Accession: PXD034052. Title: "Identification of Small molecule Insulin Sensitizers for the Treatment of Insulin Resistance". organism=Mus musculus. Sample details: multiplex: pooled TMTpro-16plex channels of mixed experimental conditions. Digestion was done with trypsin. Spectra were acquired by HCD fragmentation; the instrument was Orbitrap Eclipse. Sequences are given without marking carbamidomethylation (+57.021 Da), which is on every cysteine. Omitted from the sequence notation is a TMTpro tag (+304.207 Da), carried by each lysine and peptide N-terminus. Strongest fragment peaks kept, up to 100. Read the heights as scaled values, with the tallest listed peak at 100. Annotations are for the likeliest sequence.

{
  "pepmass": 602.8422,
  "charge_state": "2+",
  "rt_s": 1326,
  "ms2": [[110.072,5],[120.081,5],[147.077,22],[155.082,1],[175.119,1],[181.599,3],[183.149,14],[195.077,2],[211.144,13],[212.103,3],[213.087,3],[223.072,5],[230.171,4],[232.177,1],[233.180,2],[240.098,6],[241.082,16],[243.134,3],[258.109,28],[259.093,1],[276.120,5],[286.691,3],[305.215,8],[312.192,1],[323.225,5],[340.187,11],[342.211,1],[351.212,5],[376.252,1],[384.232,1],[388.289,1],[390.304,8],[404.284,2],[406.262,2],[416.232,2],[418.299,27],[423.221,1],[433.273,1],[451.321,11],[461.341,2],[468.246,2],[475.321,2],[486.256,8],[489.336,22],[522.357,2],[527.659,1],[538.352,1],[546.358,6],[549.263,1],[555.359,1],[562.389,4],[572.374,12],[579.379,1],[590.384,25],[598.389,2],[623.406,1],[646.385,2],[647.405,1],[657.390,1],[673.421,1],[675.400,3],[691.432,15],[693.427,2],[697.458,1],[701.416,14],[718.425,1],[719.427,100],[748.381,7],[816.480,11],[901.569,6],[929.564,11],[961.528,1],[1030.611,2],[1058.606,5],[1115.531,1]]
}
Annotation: {"y1": 147.077, "y2": 276.120, "y4": 486.256, "b1": 418.299, "b2": 489.336, "b3": 590.384, "b4": 719.427, "b5": 816.480, "b6": 929.564, "b7": 1058.606, "y2-18": 258.109, "y2-17": 259.093, "y4-18": 468.246, "b3-18": 572.374, "b4-18": 701.416, "a1": 390.304, "a2": 461.341, "a3": 562.389, "a4": 691.432, "a6": 901.569, "a7": 1030.611, "int PL-28": 183.149, "int PL": 211.144, "int LE": 243.134, "int EPL": 340.187, "intact tag": 305.215}
Sequence: LATEPLEQ
ID confidence: 99%
Theoretical neutral mass: 1203.6672 Da | Share of listed intensity explained: 73% | Source protein: Cysteine--tRNA ligase, cytoplasmic (Cars1, Q9ER72) | Protein's organism: Mus musculus | Cleavage: one end was not made by the enzyme